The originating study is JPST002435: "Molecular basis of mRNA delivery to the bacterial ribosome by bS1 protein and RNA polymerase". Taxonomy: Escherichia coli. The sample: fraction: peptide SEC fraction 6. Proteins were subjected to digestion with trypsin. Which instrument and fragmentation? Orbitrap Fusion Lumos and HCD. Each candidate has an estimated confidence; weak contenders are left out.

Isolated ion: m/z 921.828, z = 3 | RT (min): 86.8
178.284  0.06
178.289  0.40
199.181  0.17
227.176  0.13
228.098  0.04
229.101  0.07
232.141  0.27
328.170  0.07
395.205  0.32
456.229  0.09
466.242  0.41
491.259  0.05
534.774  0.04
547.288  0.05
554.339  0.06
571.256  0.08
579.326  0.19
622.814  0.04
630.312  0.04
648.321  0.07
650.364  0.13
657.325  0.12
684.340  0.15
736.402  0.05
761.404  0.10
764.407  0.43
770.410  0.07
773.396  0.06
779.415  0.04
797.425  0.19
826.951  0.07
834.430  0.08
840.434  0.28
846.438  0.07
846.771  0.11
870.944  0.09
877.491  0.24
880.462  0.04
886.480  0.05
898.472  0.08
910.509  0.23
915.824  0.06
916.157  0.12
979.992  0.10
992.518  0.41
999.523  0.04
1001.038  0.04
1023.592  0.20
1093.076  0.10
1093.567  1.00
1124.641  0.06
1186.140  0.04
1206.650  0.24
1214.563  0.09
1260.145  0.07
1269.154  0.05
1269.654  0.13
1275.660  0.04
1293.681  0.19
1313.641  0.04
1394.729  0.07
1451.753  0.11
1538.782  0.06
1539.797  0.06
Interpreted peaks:
232.14: y2 +GR
395.21: y3 +Y
466.24: y4 +A
579.33: y5 +L
650.36: y6 +A
764.41: y7 +N
877.49: y8 +I
992.52: y9 +D
1093.57: y10 +T
547.29: y10^2
1206.65: y11 +L
1293.68: y12 +S
1394.73: y13 +T
1451.75: y14 +G
1538.78: y15 +S
870.94: y17^2 +TT
1269.15: y24^2
846.44: y24^3
227.18: b2 +IL
554.34: b5 +PMV
797.43: b7 +QD
910.51: b8 +I
1023.59: b9 +L
1124.64: b10 +T
1260.15: y24-H2O^2
779.42: b7-H2O
199.18: a2
915.82: prec-H2O^3
916.16: prec-NH3^3
229.10: int PM
328.17: int PMV
456.23: int PMVQ
571.26: int PMVQD
684.34: int PMVQDI
846.77: y24^3 13C
1269.65: y24^2 13C
1539.80: y15 13C
Interpretation: ILPMVQDILTTSGTSLTDINALAYGR
Probability correct: 0.99
Other contenders: none
PTMs: none
Monoisotopic mass: 2762.4524 Da
Intensity explained: 74%
Protein: tRNA threonylcarbamoyladenosine biosynthesis protein TsaB (tsaB, P76256)
Residues: 38-63
Species: Escherichia coli
Measured neutral mass: 2762.462 Da
Residues whose order the peaks leave open: P3-V5, Q6-D7, G25-R26